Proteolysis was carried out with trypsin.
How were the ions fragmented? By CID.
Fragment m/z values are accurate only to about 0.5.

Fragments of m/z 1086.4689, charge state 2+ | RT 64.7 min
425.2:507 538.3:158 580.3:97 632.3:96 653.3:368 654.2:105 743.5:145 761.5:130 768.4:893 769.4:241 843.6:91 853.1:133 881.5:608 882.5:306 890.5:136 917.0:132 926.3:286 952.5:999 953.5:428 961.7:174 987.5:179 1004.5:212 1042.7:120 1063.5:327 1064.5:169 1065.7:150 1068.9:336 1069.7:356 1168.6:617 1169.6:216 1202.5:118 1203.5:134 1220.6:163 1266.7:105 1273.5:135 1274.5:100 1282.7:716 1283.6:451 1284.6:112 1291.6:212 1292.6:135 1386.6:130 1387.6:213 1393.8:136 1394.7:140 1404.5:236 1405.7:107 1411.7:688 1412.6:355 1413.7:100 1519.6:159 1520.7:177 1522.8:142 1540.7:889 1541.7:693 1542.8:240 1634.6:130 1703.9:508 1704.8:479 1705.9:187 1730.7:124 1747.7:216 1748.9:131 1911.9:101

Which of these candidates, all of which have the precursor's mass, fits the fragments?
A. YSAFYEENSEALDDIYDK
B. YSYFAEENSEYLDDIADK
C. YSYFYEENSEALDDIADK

Answer: A (YSAFYEENSEALDDIYDK). Ion matches (b and y): 23 for A, 11 for B and 4 for C.

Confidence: 99%
Marked peaks: y3 = 425.2; y4 = 538.3; y5 = 653.3; y6 = 768.4; y7 = 881.5; y8 = 952.5; y10 = 1168.6; y11 = 1282.7; y12 = 1411.7; y13 = 1540.7; y14 = 1703.9; y16^2 = 961.7; b5 = 632.3; b7 = 890.5; b8 = 1004.5; b10 = 1220.6; b11 = 1291.6; b12 = 1404.5; b13 = 1519.6; b14 = 1634.6; b15 = 1747.7; y13-18 = 1522.8; y15-18^2 = 917.0; b6-18 = 743.5; b8-17 = 987.5; b10-18 = 1202.5; b10-17 = 1203.5; b11-18 = 1273.5; b12-18 = 1386.6; b12-17 = 1387.6; b15-17 = 1730.7; y5 isotope = 654.2; y6 isotope = 769.4; y7 isotope = 882.5; y8 isotope = 953.5; y10 isotope = 1169.6; y11 isotope = 1283.6; b11 isotope = 1292.6; y12 isotope = 1412.6; b13 isotope = 1520.7; y13 isotope = 1541.7; y14 isotope = 1704.8; b15 isotope = 1748.9